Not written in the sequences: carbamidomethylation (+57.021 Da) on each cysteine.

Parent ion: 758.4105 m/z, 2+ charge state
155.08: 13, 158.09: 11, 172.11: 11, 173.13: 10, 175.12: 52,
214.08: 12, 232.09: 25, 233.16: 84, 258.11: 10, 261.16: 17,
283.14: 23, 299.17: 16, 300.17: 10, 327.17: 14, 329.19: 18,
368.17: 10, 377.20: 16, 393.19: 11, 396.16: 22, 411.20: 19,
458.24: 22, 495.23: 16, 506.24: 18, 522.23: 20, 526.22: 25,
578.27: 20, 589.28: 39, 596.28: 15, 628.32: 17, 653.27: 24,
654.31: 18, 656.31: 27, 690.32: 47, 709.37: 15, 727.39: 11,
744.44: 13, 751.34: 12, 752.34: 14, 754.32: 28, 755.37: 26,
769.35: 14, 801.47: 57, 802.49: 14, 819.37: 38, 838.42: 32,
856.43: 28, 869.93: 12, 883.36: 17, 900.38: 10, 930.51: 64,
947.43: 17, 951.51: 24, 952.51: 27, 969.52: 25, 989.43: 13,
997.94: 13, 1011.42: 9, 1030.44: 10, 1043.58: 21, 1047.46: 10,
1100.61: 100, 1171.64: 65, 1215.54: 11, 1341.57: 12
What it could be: {"SGSIAGLEGGSQLALR": "99%"}
Modifications: none | Elemental formula: C63H110N20O23 | Calculated monoisotopic mass: 1514.8053 Da | Error: +0.8 ppm | Matched intensity: 29% | Bonds covered: 8 of 15 | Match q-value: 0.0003 | Organism: Homo sapiens | Cleavage: one end was not made by the enzyme | Residues the ladder does not order: S1-S3, G10-L15
Ion assignments: 158.09 y1-NH3 | 175.12 y1 | 214.08 b3-H2O | 232.09 b3 | 327.17 b4-H2O | 744.44 y7 | 801.47 y8 | 930.51 y9 | 1043.58 y10 | 1100.61 y11 | 1171.64 y12

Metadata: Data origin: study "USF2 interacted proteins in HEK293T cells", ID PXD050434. This sample is of Homo sapiens origin. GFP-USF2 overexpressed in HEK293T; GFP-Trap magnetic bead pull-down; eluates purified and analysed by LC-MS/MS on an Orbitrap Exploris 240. Protease: trypsin. Setup: Orbitrap Exploris 240, HCD.